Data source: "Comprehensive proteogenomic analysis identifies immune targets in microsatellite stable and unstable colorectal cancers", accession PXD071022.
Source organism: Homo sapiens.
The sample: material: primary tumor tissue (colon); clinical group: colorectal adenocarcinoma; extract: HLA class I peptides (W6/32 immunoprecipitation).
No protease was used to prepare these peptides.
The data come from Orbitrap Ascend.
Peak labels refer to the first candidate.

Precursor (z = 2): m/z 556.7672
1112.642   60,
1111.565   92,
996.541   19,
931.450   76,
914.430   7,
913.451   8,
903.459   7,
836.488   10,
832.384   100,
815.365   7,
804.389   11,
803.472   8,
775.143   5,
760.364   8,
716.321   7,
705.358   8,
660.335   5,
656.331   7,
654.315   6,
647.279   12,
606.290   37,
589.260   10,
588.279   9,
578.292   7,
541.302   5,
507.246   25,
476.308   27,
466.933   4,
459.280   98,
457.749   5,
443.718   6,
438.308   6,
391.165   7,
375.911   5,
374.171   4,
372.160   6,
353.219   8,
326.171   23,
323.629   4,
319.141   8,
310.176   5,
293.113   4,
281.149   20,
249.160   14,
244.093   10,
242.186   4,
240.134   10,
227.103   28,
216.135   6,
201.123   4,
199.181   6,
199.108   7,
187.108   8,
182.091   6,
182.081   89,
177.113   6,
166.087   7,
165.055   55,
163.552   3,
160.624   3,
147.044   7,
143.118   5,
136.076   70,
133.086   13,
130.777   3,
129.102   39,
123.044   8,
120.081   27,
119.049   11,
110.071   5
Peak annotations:
- 120.08: imm. F
- 136.08: imm. Y
- 182.08: y1
- 199.11: b2-NH3
- 216.14: b2
- 227.10: internal PE
- 244.09: internal DQ
- 281.15: y2
- 326.17: internal PEV
- 374.17: internal FPE
- 391.17: internal DQF
- 507.25: y4
- 578.29: a5
- 588.28: b5-H2O
- 589.26: b5-NH3
- 606.29: b5
- 654.32: y5
- 804.39: a7
- 815.37: b7-NH3
- 832.38: b7
- 903.46: a8
- 913.45: b8-H2O
- 914.43: b8-NH3
- 931.45: b8
Leading candidate: SKDQFPEVY (prob. 0.98)
Calculated mass: 1111.5186 Da
Backbone bonds with an ion: 5 of 8
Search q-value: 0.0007
Precursor neutral mass: 1111.520 Da
Order not shown by the fragments: S1-K2, D3-Q4, P6-E7